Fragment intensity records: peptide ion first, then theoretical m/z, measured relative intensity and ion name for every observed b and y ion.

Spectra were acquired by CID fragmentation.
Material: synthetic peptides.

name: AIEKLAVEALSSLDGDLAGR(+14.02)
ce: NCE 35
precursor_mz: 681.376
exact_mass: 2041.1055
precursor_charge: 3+
mzs: [717.3526, 663.3874, 659.3359, 519.8134, 830.4366, 898.9857, 563.3293, 602.3256, 545.3042, 917.4687, 863.4671, 725.4556, 925.5353, 720.9009, 854.4982, 463.2713, 606.8453, 749.4116, 1004.5007, 1038.6194, 317.1932, 806.9250, 246.1561, 415.7220, 430.2773, 459.2380, 559.2960, 626.3872, 927.4964, 1117.5848, 555.3501, 502.7540, 594.8146, 864.9781, 986.0415, 1212.6835, 314.1711, 708.8701, 800.9307, 1125.6514, 359.1799, 427.7527, 442.2660]
intensities: [100, 81, 26, 23, 19, 18, 16, 13, 12, 11, 10, 9, 9, 8, 8, 7, 7, 7, 7, 7, 6, 6, 5, 5, 5, 5, 5, 5, 5, 5, 4, 3, 3, 3, 3, 3, 2, 2, 2, 2, 1, 1, 1]
label: ["y7", "b13²⁺", "y13²⁺", "b10²⁺", "y8", "b18²⁺", "b11²⁺", "y6", "y5", "y9", "b17²⁺", "b7", "b9", "b14²⁺", "b8", "b9²⁺", "b12²⁺", "b15²⁺", "y10", "b10", "y3", "b16²⁺", "y2", "y8²⁺", "y4", "y9²⁺", "y11²⁺", "b6", "b19²⁺", "y11", "b5", "y10²⁺", "y12²⁺", "y17²⁺", "y19²⁺", "b12", "b3", "y14²⁺", "y16²⁺", "b11", "y7²⁺", "b8²⁺", "b4"]

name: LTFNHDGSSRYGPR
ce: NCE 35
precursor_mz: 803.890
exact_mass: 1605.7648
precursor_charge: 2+
mzs: [879.4431, 728.3362, 785.3577, 696.8238, 492.2565, 613.3093, 440.2252, 735.3896, 1115.5228, 623.2896, 648.3576, 716.8339, 566.2681, 747.3477, 959.4218, 1278.5862, 1432.6604, 272.1717, 329.1932, 497.7387, 558.2651, 822.4217, 994.4701, 1335.6077]
intensities: [100, 75, 39, 7, 6, 6, 5, 5, 5, 4, 4, 4, 3, 3, 3, 3, 3, 2, 2, 2, 2, 2, 2, 1]
label: ["y8", "b6", "b7", "y12²⁺", "y4", "b5", "y8²⁺", "y6", "b10", "y11²⁺", "y5", "b13²⁺", "y10²⁺", "y13²⁺", "b9", "b11", "b13", "y2", "y3", "y9²⁺", "b10²⁺", "y7", "y9", "b12"]

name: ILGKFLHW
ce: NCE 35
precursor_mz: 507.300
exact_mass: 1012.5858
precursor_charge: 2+
mzs: [787.4250, 450.7581, 405.2552, 394.2161, 809.5032, 227.1754, 602.3085, 342.1561, 900.5090, 205.0972, 672.4443, 455.2401, 412.2918, 559.3602, 730.4035, 284.1969]
intensities: [100, 46, 37, 29, 28, 23, 16, 15, 11, 10, 10, 7, 5, 5, 4, 2]
label: ["y6", "y7²⁺", "b7²⁺", "y6²⁺", "b7", "b2", "y4", "y2", "y7", "y1", "b6", "y3", "b4", "b5", "y5", "b3"]

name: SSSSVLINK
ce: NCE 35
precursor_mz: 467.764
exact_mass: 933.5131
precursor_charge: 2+
mzs: [760.4564, 487.3239, 374.2398, 673.4243, 261.1557, 175.0713, 674.3719, 586.3923, 448.2038, 561.2878, 244.1656, 380.7318, 147.1128, 262.1034, 349.1354, 788.4149, 424.2478, 847.4883]
intensities: [100, 65, 40, 33, 32, 30, 28, 26, 25, 21, 18, 16, 12, 5, 5, 5, 4, 2]
label: ["y7", "y4", "y3", "y6", "y2", "b2", "b7", "y5", "b5", "b6", "y4²⁺", "y7²⁺", "y1", "b3", "b4", "b8", "y8²⁺", "y8"]